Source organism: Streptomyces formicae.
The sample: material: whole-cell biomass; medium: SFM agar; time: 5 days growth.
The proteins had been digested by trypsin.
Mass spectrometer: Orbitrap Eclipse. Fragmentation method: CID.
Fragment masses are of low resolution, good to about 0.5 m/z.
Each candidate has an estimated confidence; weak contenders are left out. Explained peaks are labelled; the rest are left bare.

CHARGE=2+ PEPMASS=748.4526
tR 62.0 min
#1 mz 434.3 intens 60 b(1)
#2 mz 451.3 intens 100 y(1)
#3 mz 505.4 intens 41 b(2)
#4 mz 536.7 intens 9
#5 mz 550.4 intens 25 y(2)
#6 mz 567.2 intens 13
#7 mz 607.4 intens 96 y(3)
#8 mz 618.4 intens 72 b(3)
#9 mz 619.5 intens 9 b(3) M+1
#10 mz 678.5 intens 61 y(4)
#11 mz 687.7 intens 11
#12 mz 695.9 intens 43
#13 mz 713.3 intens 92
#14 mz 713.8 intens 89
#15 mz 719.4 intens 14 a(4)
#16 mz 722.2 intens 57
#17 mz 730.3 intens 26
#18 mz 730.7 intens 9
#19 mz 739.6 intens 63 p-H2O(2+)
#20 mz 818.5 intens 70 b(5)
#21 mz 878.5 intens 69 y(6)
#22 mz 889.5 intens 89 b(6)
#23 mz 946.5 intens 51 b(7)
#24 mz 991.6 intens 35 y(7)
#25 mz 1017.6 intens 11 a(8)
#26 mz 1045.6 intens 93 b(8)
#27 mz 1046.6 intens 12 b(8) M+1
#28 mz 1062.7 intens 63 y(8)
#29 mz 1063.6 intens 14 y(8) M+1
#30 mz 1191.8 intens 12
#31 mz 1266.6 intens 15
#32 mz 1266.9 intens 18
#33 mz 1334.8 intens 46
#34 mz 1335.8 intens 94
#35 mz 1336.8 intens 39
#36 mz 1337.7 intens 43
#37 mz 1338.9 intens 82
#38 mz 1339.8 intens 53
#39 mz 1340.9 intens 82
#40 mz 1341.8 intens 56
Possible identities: {"(+304.21)-EALEAAGVK(+304.21)": "near certain, 99%"}
Molecular formula: C54[13C]14H116N12[15N]4O20
Calculated monoisotopic mass: 1494.8903 Da
Cleavages seen: 7 of 8
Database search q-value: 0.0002
Protein's organism: Streptomyces formicae
Measured neutral mass: 1494.891 Da